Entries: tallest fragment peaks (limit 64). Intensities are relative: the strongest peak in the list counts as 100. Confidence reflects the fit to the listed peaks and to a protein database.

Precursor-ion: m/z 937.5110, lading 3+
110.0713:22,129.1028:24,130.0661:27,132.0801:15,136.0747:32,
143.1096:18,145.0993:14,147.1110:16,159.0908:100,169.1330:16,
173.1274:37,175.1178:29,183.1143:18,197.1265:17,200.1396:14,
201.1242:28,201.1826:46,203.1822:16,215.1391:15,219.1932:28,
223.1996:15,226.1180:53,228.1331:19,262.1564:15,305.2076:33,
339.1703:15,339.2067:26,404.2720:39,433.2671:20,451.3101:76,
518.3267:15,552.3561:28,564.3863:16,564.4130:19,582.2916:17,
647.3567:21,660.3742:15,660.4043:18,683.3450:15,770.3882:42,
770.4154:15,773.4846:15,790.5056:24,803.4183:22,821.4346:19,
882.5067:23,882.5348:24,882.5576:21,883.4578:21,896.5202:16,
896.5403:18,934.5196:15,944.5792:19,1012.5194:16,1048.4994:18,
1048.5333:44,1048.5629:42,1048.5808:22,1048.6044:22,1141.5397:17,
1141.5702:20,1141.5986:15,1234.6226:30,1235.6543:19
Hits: {"(+304.21)-VNESSLNWPQLENIGNFIK(+304.21)": 0.99}
Calculated monoisotopic mass: 2809.5224 Da | Bonds covered: 9 of 18 | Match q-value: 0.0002 | From protein: Calponin (CNN3, A0ABI7Y7Y3) | Location: 136-154 | Organism: Felis catus | Measured neutral mass: 2809.511 Da | Stretches of unproven order: V1-N2, P9-I14, G15-F17
What each peak is:
110.0713:22 ?,129.1028:24 ?,130.0661:27 ?,132.0801:15 ?,136.0747:32 ?,
143.1096:18 ?,145.0993:14 ?,147.1110:16 ?,159.0908:100 immonium W,169.1330:16 ?,
173.1274:37 ?,175.1178:29 ?,183.1143:18 ?,197.1265:17 ?,200.1396:14 ?,
201.1242:28 ?,201.1826:46 ?,203.1822:16 ?,215.1391:15 ?,219.1932:28 ?,
223.1996:15 ?,226.1180:53 ?,228.1331:19 ?,262.1564:15 ?,305.2076:33 ?,
339.1703:15 ?,339.2067:26 internal PQL,404.2720:39 ?,433.2671:20 ?,451.3101:76 y1,
518.3267:15 b2,552.3561:28 ?,564.3863:16 ?,564.4130:19 y2,582.2916:17 internal PQLEN,
647.3567:21 b3,660.3742:15 ?,660.4043:18 ?,683.3450:15 ?,770.3882:42 ?,
770.4154:15 ?,773.4846:15 ?,790.5056:24 ?,803.4183:22 b5-H2O,821.4346:19 b5,
882.5067:23 ?,882.5348:24 y5,882.5576:21 ?,883.4578:21 ?,896.5202:16 ?,
896.5403:18 ?,934.5196:15 b6,944.5792:19 ?,1012.5194:16 ?,1048.4994:18 ?,
1048.5333:44 ?,1048.5629:42 b7,1048.5808:22 ?,1048.6044:22 ?,1141.5397:17 ?,
1141.5702:20 ?,1141.5986:15 ?,1234.6226:30 b8,1235.6543:19 ?

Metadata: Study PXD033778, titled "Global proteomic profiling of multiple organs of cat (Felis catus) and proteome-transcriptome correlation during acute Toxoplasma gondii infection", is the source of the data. The sample analysed here came from Felis catus. Proteins were cut into peptides with trypsin. Source instrument: TripleTOF 5600.